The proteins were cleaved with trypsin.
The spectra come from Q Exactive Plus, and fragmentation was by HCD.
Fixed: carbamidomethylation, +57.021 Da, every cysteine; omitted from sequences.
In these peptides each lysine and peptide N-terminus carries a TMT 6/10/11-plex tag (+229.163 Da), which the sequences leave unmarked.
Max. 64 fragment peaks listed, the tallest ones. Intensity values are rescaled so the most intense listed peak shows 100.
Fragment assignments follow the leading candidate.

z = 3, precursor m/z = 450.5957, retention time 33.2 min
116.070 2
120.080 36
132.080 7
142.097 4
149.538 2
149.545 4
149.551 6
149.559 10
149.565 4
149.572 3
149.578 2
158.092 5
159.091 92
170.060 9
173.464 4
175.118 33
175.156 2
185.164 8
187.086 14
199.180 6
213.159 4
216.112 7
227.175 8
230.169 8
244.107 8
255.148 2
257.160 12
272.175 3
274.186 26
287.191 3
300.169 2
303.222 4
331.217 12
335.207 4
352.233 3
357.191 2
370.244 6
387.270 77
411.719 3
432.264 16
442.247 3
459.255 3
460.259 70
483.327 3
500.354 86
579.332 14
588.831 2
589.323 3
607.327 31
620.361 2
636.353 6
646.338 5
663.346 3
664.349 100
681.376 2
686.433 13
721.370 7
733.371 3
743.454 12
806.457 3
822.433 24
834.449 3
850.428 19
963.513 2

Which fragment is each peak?
175.12: y_1 +R, 274.19: y_2 +V, 387.27: y_3 +L, 500.35: y_4 +L, 686.43: y_5 +W, 743.45: y_6 +G, 331.22: b_1 +T, 460.26: b_2 +E, 607.33: b_3 +F, 664.35: b_4 +G, 850.43: b_5 +W, 963.51: b_6 +L, 158.09: y_1-NH3, 257.16: y_2-NH3, 370.24: y_3-NH3, 483.33: y_4-NH3, 335.21: y_5-NH3++, 442.25: b_2-H2O, 646.34: b_4-H2O, 303.22: a_1, 432.26: a_2, 579.33: a_3, 636.35: a_4, 822.43: a_5, 185.16: LV-CO internal, 199.18: LL-CO internal, 213.16: LV internal, 216.11: GW-CO internal, 227.18: LL internal, 244.11: GW internal, 272.18: WL-CO internal, 300.17: WL internal, 357.19: GWL internal, 120.08: F immonium, 159.09: W immonium, 230.17: intact tag

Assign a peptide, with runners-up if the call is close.
TEFGWLLVR (99%)

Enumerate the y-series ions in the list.
y1, y2, y3, y4, y5 and y6.